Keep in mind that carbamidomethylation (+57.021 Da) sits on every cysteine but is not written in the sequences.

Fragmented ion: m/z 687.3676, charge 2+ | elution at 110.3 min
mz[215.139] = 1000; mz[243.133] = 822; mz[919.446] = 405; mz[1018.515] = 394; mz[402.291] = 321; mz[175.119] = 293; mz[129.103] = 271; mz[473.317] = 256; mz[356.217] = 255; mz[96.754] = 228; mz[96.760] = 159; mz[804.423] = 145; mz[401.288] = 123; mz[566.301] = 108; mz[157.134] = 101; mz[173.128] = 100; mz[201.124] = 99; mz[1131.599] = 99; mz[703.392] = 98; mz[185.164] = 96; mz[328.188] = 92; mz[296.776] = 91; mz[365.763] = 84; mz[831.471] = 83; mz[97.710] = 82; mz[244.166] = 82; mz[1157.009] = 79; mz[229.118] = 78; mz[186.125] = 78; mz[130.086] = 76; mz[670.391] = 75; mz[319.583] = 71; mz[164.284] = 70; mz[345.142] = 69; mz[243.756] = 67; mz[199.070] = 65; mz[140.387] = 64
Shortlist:
1. EILVDTDDGIRK (90%)
Modifications: none | Bonds covered: 5 of 11 | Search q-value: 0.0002 | Measured neutral mass: 1372.721 Da
Interpreted peaks:
473.317	y4
804.423	y7
919.446	y8
1018.515	y9
1131.599	y10
566.301	y10^2+
243.133	b2
356.217	b3
129.103	y1-H2O
130.086	y1-NH3
215.139	a2
328.188	int. LVD

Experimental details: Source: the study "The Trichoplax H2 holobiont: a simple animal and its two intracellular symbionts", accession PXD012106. Sample species: Trichoplax sp. H2. Sample details: material: whole animals. The proteins were cleaved with trypsin. Note that the data were acquired on Q Exactive with HCD fragmentation.